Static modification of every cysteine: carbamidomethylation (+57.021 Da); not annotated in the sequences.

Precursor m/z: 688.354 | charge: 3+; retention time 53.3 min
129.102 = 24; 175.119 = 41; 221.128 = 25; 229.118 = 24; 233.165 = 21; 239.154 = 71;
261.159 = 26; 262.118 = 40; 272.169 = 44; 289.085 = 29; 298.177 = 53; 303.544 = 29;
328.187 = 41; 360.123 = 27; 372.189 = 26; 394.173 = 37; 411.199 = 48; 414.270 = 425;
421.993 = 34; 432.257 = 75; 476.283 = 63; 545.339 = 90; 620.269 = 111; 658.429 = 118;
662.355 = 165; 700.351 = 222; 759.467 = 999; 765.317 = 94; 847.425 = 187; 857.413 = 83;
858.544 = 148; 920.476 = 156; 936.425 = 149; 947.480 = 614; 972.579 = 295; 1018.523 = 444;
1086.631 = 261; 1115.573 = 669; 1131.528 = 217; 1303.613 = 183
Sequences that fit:
1. RLQNMGFTPAGEVWVTTR, probability 0.90
PTMs: none
Elemental formula: C91H143N27O26S
Calculated monoisotopic mass: 2062.0418 Da
Source protein: Photosystem II stability/assembly factor (CHLRE_06g273700v5, A0A2K3DNI1)
Taxon: Chlamydomonas reinhardtii
Order not shown by the fragments: R1-G6, G11-V13, V15-T17
Peaks accounted for: 175.12 (y1 +R), 476.28 (y4 +VTT), 662.36 (y5 +W), 947.48 (y8 +GEV), 1018.52 (y9 +A), 1115.57 (y10 +P), 700.35 (b6), 847.43 (b7 +F)

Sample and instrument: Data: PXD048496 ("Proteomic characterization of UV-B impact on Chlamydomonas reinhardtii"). The sample was prepared from Chlamydomonas reinhardtii. Sample conditions: material: cells, membrane-enriched pellet; treatment: UV-B; time: 16 h; medium: High Salt Medium. Proteins were proteolysed with trypsin. The mass spectrometer was Q Exactive HF.